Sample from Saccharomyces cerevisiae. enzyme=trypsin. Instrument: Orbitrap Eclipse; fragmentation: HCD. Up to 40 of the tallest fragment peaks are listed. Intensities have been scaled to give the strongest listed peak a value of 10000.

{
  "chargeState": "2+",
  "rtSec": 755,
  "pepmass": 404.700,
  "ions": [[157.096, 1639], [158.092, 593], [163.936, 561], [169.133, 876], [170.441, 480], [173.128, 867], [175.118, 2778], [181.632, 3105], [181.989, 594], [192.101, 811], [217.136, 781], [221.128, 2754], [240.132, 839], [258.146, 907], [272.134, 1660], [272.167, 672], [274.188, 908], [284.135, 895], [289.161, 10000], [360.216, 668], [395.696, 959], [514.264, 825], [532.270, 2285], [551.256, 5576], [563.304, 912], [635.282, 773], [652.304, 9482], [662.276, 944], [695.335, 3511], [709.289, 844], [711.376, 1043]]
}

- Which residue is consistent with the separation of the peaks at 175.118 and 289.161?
  With a residue mass of 114.043, asparagine (N) matches the gap of 114.043.

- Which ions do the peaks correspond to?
  175.118 = y1, 289.161 = y2, 551.256 = y4, 652.304 = y5, 157.096 = b2, 258.146 = b3, 158.092 = y1-NH3, 272.134 = y2-NH3, 635.282 = y5-NH3, 240.132 = b3-H2O, 395.696 = precursor-H2O++

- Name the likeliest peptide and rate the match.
  GVTFDNR
How sure: good, 95%

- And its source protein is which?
  Regulator of V-ATPase in vacuolar membrane protein 2 (RAV2, Q03956), residues 297 to 303.

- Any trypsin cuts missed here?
  No missed cleavages.

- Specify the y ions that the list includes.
  y1, y2, y4 and y5.

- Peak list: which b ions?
  b2 and b3.